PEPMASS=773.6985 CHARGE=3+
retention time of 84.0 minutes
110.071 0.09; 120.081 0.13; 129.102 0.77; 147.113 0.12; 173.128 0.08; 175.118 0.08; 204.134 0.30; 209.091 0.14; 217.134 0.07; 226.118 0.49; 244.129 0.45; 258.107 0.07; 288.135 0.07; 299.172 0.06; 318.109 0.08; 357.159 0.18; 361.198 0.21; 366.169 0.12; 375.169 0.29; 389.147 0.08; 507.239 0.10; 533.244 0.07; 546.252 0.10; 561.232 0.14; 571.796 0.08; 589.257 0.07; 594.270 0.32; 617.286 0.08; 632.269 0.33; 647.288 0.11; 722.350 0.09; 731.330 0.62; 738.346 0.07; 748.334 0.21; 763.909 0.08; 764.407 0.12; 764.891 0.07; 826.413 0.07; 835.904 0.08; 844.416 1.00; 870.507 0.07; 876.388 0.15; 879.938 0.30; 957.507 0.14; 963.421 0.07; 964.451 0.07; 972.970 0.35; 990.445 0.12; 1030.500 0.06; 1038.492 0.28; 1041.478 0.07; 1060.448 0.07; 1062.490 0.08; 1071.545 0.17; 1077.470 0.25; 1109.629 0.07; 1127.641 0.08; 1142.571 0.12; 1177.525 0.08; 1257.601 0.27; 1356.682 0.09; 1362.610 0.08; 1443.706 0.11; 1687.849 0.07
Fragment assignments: {"imm. H": 110.071, "imm. F": 120.081, "y1-H2O": 129.102, "y1": 147.113, "y2": 204.134, "b2-H2O": 226.118, "b2": 244.129, "int GEA": 258.107, "int ANL": 299.172, "int MGE": 318.109, "b3-H2O": 357.159, "y7^2": 366.169, "b3": 375.169, "int MGEA": 389.147, "y5": 507.239, "int PFSVD": 546.252, "b5": 561.232, "y11^2": 571.796, "b11^2": 589.257, "y6": 594.270, "b6": 632.269, "y14^2": 722.350, "y7": 731.330, "b14^2": 738.346, "y8-H2O": 826.413, "y16-NH3^2": 835.904, "y8": 844.416, "b8": 876.388, "y17^2": 879.938, "y9": 957.507, "b9": 963.421, "y19-NH3^2": 964.451, "y19^2": 972.970, "y20^2": 1038.492, "b10": 1062.490, "y10": 1071.545, "y11": 1142.571, "b11": 1177.525, "y12": 1257.601, "y13": 1356.682, "b13": 1362.610, "y14": 1443.706, "y16": 1687.849}
Leading candidate: DKMGEAPFSVDANLLHSSSEGK, very strong
Modified residues: none; Chemical formula: C98H155N27O36S; Calculated monoisotopic mass: 2318.0849 Da; Precursor error: -4.8 ppm; Matched intensity: 80%; Backbone bonds with an ion: 16 of 21; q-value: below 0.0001; Precursor neutral mass: 2318.074 Da; Order not shown by the fragments: D1-K2, G4-E5, P7-F8, S18-E20
Probably co-isolated: LKANLTQTVASISNQTNGDWR [z=3] - y1 175.118, y2 361.198, y4 533.244, y5 647.288, y6 748.334, b8 870.507, y9 1077.470, b11 1127.641

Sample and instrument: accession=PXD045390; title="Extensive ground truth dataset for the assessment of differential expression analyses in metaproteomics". Enzymatic digestion was performed using trypsin. MS2 spectra: HCD, acquired on Orbitrap Exploris 480.